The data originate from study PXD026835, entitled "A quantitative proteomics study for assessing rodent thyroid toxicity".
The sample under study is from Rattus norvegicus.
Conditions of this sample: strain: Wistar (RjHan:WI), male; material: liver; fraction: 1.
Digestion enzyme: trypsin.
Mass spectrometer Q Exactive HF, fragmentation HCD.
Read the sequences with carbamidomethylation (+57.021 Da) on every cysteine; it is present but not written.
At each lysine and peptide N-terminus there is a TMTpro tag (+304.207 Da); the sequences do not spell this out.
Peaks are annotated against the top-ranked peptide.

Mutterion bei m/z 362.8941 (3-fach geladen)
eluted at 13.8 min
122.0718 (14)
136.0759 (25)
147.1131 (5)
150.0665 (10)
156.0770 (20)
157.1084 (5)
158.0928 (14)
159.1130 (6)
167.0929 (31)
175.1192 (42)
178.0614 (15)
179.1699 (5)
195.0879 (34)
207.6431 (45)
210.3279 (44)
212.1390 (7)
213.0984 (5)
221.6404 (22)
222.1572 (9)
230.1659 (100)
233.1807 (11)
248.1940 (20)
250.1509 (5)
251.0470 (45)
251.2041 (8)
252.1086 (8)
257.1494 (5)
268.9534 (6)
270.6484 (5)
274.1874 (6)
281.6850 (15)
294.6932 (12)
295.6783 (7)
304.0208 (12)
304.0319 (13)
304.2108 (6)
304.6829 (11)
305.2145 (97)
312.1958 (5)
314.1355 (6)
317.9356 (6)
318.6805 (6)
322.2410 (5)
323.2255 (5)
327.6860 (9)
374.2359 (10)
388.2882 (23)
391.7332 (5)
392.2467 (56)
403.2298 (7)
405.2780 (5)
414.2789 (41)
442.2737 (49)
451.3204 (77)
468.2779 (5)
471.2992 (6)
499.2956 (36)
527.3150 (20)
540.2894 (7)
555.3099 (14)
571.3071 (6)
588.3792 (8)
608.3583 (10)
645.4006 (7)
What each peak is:
| m/z | ion |
|---|---|
| 175.1192 | y1 |
| 274.1874 | y2 |
| 442.2737 | y4 |
| 221.6404 | y4(2+) |
| 499.2956 | y5 |
| 250.1509 | y5(2+) |
| 392.2467 | b1 |
| 588.3792 | b3 |
| 645.4006 | b4 |
| 157.1084 | y1-H2O |
| 158.0928 | y1-NH3 |
| 305.2145 | cleaved tag |
Interpretation: SVPGPAVR (moderate, 80%)
Measured neutral mass: 1085.660 Da